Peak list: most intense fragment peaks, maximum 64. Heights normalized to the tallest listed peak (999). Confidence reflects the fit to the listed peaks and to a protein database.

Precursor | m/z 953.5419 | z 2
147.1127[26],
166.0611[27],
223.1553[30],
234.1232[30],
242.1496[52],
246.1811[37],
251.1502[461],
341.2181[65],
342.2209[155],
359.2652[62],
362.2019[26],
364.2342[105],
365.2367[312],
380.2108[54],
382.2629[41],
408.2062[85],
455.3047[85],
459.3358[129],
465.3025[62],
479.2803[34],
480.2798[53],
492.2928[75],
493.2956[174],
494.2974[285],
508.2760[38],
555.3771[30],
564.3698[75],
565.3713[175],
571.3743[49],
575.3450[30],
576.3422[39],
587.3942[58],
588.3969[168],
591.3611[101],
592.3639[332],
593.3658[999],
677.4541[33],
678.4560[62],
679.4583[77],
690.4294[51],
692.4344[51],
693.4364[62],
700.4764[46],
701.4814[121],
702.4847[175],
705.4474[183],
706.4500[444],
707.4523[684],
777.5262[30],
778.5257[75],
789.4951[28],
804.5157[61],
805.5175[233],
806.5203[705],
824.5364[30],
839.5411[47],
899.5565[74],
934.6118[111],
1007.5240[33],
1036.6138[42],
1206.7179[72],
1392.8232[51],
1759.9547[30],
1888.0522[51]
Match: ANGATVSVGIHPSKVEIVK
Estimated confidence: very likely, 90%
Modifications: none; Chemical formula: C84H144N24O26; Calculated mass: 1905.0684 Da; Mass error: +0.5 ppm; Cleavages seen: 7 of 18; Protein match: KOW domain-containing protein (NEMVEDRAFT_v1g236320, A7RGT2); Location: 90-108; Species: Nematostella vectensis; Neutral mass: 1905.069 Da
Explained peaks:
y1: 147.1127
y2: 246.1811
y3: 359.2652
y8: 899.5565
y9: 1036.6138
y11: 1206.7179
y13: 1392.8232
b11: 1007.5240
b18: 1759.9547

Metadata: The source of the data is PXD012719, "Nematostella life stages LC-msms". Source organism: Nematostella vectensis. The enzyme used for digestion was trypsin. Tandem mass spectra were obtained on Q Exactive. Multiply charged fragments may be listed at their singly charged m/z, since the data were charge-deconvoluted.